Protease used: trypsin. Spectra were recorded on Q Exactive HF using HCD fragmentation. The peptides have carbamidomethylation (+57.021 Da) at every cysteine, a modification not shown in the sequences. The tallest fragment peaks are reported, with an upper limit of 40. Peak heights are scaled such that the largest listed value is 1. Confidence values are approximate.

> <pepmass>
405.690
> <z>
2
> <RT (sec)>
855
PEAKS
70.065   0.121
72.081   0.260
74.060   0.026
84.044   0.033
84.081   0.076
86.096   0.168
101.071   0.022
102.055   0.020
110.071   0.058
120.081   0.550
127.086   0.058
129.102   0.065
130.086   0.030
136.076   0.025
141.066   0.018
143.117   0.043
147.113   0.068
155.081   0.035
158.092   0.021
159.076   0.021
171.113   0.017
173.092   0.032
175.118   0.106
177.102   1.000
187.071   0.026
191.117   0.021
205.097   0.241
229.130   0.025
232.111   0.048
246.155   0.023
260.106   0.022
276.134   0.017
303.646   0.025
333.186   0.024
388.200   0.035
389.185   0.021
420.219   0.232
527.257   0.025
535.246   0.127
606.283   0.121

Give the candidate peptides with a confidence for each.
GFADSSAR
Match confidence: 99%

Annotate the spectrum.
imm F 120.081 | internal-SA-H2O 141.066 | y1-NH3+ 158.092 | internal-SA 159.076 | y1+ 175.118 | a2+ 177.102 | internal-AD 187.071 | b2+ 205.097 | y2-NH3+ 229.130 | y2+ 246.155 | b3+ 276.134 | y6++ 303.646 | y3+ 333.186 | y4+ 420.219 | y5+ 535.246 | y6+ 606.283

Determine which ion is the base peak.
At m/z 177.102: a2+, corresponding to the first 2 residues (GF), charge 1+, minus CO.

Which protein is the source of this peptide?
Zinc finger protein 48 (ZNF48, Q96MX3, Homo sapiens), residues 339 to 346.